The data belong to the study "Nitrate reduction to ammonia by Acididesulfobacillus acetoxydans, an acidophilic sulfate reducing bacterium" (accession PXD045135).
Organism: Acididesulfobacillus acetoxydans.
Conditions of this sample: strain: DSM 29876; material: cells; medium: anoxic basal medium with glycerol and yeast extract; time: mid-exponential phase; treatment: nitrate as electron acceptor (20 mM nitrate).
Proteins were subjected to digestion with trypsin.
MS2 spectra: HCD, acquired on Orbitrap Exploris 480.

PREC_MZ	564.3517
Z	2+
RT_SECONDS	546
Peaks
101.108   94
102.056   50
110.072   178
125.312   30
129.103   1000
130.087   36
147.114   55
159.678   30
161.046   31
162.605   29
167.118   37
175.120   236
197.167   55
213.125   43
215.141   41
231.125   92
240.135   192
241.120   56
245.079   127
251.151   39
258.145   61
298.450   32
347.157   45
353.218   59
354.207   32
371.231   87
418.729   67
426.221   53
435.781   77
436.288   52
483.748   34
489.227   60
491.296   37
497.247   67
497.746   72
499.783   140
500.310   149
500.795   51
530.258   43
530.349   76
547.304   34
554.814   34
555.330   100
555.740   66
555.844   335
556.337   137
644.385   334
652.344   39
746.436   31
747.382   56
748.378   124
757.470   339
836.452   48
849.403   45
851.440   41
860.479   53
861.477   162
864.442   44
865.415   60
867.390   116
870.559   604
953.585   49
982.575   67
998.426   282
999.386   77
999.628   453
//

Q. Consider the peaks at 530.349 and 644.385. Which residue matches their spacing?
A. Subtraction gives 114.036, which matches the residue mass of asparagine (N) (114.043).

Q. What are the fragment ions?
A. 175.12: y1 | 530.35: y4 | 644.39: y5 | 757.47: y6 | 870.56: y7 | 435.78: y7++ | 500.31: y8++ | 258.15: b2 | 371.23: b3 | 953.59: b8 | 982.58: y8-NH3 | 491.30: y8-H2O++ | 240.14: b2-H2O | 241.12: b2-NH3 | 353.22: b3-H2O | 354.21: b3-NH3 | 101.11: a1 | 555.84: p-NH3++ | 102.06: immonium E

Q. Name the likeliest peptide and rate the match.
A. {"KELLNNLKR": "secure, 99%"}

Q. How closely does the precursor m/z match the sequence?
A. By calculation the m/z is 564.3484, which means an error of +5.9 ppm.

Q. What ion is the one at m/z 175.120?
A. The peak at m/z 175.120 is the ion y1, which here means the last residue (R), charge 1+.

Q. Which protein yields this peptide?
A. Methyltransferase domain protein (DEACI_0410, A0A8S0WLH5), residues 244 to 252.

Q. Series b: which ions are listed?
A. b2, b3 and b8.